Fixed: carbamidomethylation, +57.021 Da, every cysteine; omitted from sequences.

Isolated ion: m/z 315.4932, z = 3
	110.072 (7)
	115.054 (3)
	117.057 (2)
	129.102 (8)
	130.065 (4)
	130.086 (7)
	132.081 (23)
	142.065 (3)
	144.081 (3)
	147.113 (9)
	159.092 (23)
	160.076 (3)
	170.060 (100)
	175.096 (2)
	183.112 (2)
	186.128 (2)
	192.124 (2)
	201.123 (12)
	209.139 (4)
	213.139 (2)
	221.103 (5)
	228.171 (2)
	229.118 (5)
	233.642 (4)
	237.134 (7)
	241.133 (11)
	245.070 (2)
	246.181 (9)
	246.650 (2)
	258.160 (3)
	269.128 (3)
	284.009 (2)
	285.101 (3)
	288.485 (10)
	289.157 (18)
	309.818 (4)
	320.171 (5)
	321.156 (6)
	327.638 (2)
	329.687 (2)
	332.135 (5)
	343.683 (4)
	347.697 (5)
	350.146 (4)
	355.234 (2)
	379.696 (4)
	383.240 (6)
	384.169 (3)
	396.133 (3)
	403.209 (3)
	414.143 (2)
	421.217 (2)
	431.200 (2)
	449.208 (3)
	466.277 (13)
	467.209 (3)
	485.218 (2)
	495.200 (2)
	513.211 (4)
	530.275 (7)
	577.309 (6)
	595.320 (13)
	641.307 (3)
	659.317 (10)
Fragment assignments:
y1: 147.113
y2: 246.181
y3: 383.240
y3^2+: 192.124
y4: 530.275
y5: 659.317
y6^2+: 379.696
b5^2+: 350.146
y1-H2O: 129.102
y1-NH3: 130.086
y2-H2O: 228.171
y4-CH4SO: 466.277
y5-CH4SO: 595.320
y5-H2O: 641.307
y5-H2O^2+: 321.156
y6-CH4SO^2+: 347.697
a2: 258.160
p-NH3^3+: 309.818
internal M[Oxidation]HV: 384.169
internal EM[Oxidation]H-H2O: 396.133
internal EM[Oxidation]H: 414.143
internal VEM[Oxidation]H: 513.211
imm H: 110.072
imm W: 159.092
Sequences that fit:
- WVEM[Oxidation]HVK, high
PTMs: oxidation on M4 | Observed mass: 943.458 Da | Residues the ladder does not order: none

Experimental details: The sample was obtained from Homo sapiens. Protein digestion was performed with trypsin. MS2 fragmentation method: HCD.